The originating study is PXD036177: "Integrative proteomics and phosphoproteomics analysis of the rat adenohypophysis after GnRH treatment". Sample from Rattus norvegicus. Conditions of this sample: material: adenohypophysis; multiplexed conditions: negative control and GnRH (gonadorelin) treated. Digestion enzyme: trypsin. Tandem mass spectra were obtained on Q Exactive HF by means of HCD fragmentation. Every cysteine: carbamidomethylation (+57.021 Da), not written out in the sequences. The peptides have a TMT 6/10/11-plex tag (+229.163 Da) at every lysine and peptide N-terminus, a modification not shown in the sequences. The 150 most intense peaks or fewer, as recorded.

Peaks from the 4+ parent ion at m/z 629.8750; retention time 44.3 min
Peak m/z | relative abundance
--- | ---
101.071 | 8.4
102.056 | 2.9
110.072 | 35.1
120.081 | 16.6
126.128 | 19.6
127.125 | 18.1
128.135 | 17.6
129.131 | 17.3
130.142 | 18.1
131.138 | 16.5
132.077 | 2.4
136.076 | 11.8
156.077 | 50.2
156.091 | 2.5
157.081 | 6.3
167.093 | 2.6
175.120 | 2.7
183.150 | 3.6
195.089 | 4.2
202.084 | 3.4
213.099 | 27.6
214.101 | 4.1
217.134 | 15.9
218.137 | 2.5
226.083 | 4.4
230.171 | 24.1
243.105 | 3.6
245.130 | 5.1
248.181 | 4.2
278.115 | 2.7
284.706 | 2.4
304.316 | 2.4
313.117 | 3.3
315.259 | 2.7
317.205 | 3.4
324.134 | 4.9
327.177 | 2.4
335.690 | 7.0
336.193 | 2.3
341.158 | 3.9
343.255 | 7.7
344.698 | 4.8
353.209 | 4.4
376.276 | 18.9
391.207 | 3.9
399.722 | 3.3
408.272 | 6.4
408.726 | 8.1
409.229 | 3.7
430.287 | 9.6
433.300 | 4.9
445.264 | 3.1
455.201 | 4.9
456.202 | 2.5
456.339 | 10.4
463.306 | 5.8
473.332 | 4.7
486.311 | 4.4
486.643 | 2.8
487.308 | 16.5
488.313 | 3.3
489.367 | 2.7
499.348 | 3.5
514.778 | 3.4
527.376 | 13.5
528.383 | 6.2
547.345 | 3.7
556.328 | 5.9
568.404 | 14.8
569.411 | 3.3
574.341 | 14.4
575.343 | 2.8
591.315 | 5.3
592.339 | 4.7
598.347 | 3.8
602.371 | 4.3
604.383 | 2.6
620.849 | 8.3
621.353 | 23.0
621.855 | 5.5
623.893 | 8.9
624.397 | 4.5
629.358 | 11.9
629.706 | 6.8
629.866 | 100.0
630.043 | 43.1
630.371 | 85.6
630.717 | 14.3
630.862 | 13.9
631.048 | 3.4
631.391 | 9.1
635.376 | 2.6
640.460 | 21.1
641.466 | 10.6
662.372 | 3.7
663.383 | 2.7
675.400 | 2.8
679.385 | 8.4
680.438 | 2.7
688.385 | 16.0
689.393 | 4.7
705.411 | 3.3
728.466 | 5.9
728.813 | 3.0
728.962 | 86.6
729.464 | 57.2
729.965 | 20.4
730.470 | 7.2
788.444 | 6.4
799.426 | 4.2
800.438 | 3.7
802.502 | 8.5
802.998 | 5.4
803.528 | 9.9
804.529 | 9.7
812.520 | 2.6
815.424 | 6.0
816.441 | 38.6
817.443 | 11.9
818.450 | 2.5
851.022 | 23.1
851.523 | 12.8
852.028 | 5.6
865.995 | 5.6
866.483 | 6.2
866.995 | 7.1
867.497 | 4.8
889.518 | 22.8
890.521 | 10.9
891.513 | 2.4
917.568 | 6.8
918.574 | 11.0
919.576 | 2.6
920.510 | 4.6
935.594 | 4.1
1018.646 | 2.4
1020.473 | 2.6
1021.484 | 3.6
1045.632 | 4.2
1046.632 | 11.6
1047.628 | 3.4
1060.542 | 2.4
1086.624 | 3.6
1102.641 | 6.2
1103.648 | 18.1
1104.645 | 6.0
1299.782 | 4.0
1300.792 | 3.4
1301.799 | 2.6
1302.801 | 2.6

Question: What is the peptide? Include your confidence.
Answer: SIGSNQPFPIKPLSESK
How sure: high, 99%

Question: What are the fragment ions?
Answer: 728.962 -> y9++ | 729.464 -> y9++ isotope | 816.441 -> b6 | 230.171 -> intact tag | 851.022 -> y11++ | 889.518 -> y6 | 729.965 -> y9++ 2nd isotope | 126.128 -> reporter | 376.276 -> y1 | 130.142 -> reporter | 127.125 -> reporter | 128.135 -> reporter | 129.131 -> reporter | 120.081 -> immonium F | 487.308 -> b3 | 131.138 -> reporter | 688.385 -> b5 | 568.404 -> int(PIK) | 574.341 -> b4 | 851.523 -> y11++ isotope | 817.443 -> b6 isotope | 890.521 -> y6 isotope | 430.287 -> b2 | 623.893 -> y7++ | 802.502 -> y10++ | 679.385 -> y4 | 101.071 -> immonium Q | 730.470 -> y9++ 3rd isotope | 788.444 -> a6 | 556.328 -> b4-H2O | 463.306 -> y2 | 852.028 -> y11++ 2nd isotope | 802.998 -> y10++ isotope | 689.393 -> b5 isotope | 624.397 -> y7++ isotope | 486.311 -> y9+++ | 799.426 -> b6-NH3 | 317.205 -> b1 | 488.313 -> b3 isotope | 569.411 -> int(PIK) isotope | 445.264 -> y6++ | 102.056 -> immonium E | 575.343 -> b4 isotope | 486.643 -> y9+++ isotope | 680.438 -> y8++ | 812.520 -> int(PFPIK) | 818.450 -> b6 2nd isotope

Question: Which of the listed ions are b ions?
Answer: b1, b2, b3, b4, b5 and b6.

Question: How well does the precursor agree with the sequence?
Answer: m/z calculated: 629.8727. Resulting error: +3.6 ppm.

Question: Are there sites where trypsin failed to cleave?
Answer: No missed sites.